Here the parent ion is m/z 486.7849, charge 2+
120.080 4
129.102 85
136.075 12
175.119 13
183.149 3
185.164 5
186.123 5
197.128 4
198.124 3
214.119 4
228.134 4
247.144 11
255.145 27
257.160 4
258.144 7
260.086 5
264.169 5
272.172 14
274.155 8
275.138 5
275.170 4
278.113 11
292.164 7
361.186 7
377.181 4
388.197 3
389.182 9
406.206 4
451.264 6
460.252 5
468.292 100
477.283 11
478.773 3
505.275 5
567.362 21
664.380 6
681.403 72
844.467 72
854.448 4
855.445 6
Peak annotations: 175.119 -> y1 +R, 272.172 -> y2 +P, 468.292 -> y4 +PV, 567.362 -> y5 +V, 681.403 -> y6 +N, 844.467 -> y7 +Y, 292.164 -> b2 +KY, 406.206 -> b3 +N, 505.275 -> b4 +V, 255.145 -> y2-NH3, 451.264 -> y4-NH3, 664.380 -> y6-NH3, 274.155 -> b2-H2O, 275.138 -> b2-NH3, 388.197 -> b3-H2O, 389.182 -> b3-NH3, 264.169 -> a2, 477.283 -> a4, 186.123 -> internal NV-CO, 197.128 -> internal VP, 214.119 -> internal NV, 278.113 -> internal YN, 377.181 -> internal YNV, 136.075 -> immonium Y
Sequences that fit:
#1 KYNVPVPR - 0.99
PTMs: none | Molecular formula: C45H73N13O11 | Calculated mass: 971.5553 Da | Precursor error: -0.0 ppm | Bond coverage: 6 of 7 | Taxon: Cupriavidus metallidurans | Measured neutral mass: 971.555 Da | Residues whose order the peaks leave open: P5-V6

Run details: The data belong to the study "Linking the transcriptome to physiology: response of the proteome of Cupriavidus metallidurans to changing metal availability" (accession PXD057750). Material from Cupriavidus metallidurans CH34 was analysed. The sample: medium: Tris-buffered mineral salt medium with sodium gluconate. The peptides come from proteins digested with trypsin. Mass spectrometer: Orbitrap Exploris 480. Fragmentation method: HCD.